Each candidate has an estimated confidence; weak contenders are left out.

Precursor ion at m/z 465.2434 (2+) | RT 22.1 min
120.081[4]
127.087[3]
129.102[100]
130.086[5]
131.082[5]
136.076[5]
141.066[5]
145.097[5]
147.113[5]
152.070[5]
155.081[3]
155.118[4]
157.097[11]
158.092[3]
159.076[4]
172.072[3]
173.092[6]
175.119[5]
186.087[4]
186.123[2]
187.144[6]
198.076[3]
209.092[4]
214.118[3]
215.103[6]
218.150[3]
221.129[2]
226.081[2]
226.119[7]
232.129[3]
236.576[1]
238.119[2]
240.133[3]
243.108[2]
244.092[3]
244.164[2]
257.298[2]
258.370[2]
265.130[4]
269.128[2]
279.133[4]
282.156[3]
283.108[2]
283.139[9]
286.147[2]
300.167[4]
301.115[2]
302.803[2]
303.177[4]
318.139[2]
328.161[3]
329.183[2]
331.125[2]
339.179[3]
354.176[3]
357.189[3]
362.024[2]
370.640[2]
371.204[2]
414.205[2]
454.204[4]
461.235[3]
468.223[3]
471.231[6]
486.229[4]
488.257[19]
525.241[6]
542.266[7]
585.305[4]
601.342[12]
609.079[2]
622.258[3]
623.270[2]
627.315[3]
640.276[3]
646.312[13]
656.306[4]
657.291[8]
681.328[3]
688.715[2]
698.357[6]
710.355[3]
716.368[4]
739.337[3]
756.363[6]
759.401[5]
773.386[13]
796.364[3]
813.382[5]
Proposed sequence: GVGNKGNANV
Confidence in the match: 98%
Modifications: none
Precursor error: -0.4 ppm
Cleavages seen: 5 of 9
Peptide ends: one end was not made by the enzyme
Order taken from the database: G1-V2, K5-N7, N9-V10
Fragment matches:
ion	m/z
a2	129.102
y8	773.386
b2	157.097
y8-NH3	756.363
y2-NH3	215.103
b8	698.357
a4	300.167
y7	716.368
b3	214.118
y2	232.129
internal-GNKG	357.189
b4	328.161
b8-NH3	681.328
b7	627.315
internal-NKGN	414.205
internal-KGNA	371.204
internal-GNA	243.108
a3	186.123

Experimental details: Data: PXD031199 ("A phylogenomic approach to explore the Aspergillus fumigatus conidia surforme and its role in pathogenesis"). Proteolysis: trypsin. Instrument used: Q Exactive HF.